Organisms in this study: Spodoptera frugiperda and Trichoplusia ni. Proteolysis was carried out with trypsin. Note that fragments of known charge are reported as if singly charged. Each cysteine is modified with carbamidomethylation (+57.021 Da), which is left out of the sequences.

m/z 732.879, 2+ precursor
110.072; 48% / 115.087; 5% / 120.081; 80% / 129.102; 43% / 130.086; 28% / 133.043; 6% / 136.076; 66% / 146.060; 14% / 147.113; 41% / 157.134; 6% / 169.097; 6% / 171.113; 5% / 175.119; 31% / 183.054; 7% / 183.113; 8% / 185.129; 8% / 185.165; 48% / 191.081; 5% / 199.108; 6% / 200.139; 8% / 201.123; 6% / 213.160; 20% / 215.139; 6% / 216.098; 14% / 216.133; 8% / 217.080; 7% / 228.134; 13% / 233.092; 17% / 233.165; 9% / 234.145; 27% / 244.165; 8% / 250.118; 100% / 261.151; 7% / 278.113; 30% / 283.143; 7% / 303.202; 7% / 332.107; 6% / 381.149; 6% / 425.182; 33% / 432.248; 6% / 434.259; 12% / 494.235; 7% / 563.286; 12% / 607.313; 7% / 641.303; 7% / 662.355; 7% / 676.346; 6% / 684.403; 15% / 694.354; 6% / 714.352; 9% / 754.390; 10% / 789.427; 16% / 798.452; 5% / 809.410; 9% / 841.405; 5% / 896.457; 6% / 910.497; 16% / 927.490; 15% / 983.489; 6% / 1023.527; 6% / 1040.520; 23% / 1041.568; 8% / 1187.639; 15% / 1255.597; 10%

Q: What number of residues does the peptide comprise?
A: Peptide length = 12 residues.

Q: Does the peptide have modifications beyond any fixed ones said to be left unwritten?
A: No, none to report.

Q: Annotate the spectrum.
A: 147.113: y1, 234.145: y2, 434.259: y4, 684.403: y6, 798.452: y7, 927.490: y8, 1187.639: y10, 278.113: b2, 425.182: b3, 129.102: y1-H2O, 130.086: y1-NH3, 216.133: y2-H2O, 250.118: a2, 183.113: LS-H2O internal, 201.123: LS internal, 381.149: ENH internal, 494.235: LENH internal, 110.072: imm H, 120.081: imm F, 136.076: imm Y

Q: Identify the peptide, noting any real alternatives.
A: NYFLENHLSISK
Certainty: 99%

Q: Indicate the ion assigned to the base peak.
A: m/z: 250.118 | Ion: a2 | Description: the first 2 residues (NY), charge 1+, minus CO

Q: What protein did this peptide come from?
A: Uncharacterized protein LOC118261981 (LOC118261981, A0A9R0E2Z0, Spodoptera frugiperda), residues 1326 to 1337 (not unique: other genes encoding it, 1).

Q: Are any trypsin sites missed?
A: None present.

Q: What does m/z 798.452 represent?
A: The ion observed at m/z 798.452 is y7. It represents the last 7 residues (NHLSISK), charge 1+.